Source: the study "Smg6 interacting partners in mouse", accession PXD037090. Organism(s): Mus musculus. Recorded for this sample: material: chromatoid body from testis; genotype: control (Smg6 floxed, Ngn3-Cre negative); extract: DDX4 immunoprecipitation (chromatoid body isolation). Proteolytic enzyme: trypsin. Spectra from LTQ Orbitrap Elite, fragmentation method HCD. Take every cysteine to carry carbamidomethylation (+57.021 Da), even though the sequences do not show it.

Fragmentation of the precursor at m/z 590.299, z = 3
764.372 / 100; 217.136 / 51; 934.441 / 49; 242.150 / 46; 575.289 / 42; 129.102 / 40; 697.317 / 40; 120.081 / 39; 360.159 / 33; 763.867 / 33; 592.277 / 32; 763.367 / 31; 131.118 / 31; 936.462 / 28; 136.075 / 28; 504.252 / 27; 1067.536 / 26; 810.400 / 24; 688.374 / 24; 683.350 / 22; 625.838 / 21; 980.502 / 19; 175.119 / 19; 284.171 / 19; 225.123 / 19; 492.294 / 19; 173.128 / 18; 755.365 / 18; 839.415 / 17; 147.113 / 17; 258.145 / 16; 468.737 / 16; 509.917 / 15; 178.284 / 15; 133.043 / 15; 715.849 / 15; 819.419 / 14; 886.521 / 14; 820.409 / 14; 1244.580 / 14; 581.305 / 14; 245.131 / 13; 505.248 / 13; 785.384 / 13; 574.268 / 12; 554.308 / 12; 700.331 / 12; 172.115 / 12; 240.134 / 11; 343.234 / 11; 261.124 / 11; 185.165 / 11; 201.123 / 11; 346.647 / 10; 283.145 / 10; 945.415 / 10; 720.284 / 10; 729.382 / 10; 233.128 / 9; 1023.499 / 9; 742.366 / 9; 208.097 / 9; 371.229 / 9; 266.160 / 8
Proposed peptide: LQPPYFSPPSSFHHK (prob. 99%)
Modifications: none
Elemental formula: C85H117N21O21
Bonds covered: 8 of 14
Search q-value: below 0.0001
Taxon: Mus musculus
Order taken from the database: L1-Q2, P4-F6, S10-H13
Interpreted peaks: 120.081 is Imm-F, 129.102 is y1-H2O, 136.075 is Imm-Y, 147.113 is y1, 225.123 is b2-NH3, 242.150 is b2, 266.160 is y2-H2O, 284.171 is y2, 468.737 is y8²⁺, 505.248 is internal-PPYF, 509.917 is y13³⁺, 581.305 is b5-H2O, 592.277 is internal-PPYFS, 715.849 is y12²⁺, 742.366 is y6, 755.365 is y13-H2O²⁺, 764.372 is y13²⁺, 839.415 is y7, 936.462 is y8, 1023.499 is y9
Probably co-isolated: ISGLIYEETR (2+, m/z 590.81): 175.119 is y1, 201.123 is b2, 258.145 is b3, 371.229 is b4, 697.317 is y5, 810.400 is y6, 980.502 is y8, 1067.536 is y9